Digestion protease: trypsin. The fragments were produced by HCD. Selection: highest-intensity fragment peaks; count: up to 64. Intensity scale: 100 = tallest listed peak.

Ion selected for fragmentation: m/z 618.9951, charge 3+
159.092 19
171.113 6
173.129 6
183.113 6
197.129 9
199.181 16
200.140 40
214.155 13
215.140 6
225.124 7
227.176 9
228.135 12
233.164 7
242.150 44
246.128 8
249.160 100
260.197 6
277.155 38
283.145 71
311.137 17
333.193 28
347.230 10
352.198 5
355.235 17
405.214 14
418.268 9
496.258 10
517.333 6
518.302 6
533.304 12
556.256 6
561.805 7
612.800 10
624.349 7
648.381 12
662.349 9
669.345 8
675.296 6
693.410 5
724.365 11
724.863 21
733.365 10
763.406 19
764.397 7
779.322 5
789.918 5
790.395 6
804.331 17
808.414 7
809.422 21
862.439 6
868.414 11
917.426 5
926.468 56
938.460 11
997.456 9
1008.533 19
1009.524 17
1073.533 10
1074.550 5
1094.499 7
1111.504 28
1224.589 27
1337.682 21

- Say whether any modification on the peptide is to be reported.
  Nope.

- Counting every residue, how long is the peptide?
  The peptide is 14 residues long.

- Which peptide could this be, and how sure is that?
  IYIQLLNEDEKYWK - almost certain

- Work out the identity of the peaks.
  249.160,a2
277.155,b2
1111.504,y8
333.193,y2
1224.589,y9
724.863,y11-NH3^2+
1337.682,y10
159.092,immonium W
355.235,internal-IQL
405.214,internal-YIQ
868.414,y6
724.365,y11-H2O^2+
496.258,y3
612.800,y9^2+
733.365,y11^2+
997.456,y7
669.345,y10^2+
1094.499,y8-NH3
624.349,y4
518.302,b4
556.256,y8^2+
862.439,y13-H2O^2+
789.918,y12^2+
Probable co-eluting peptide: YFYDMVASLK, 2+, precursor 618.80. Ions: y2 260.197, b2 311.137, y3 347.230, y4 418.268, y5 517.333, y7 763.406, y8 926.468, y9 1073.533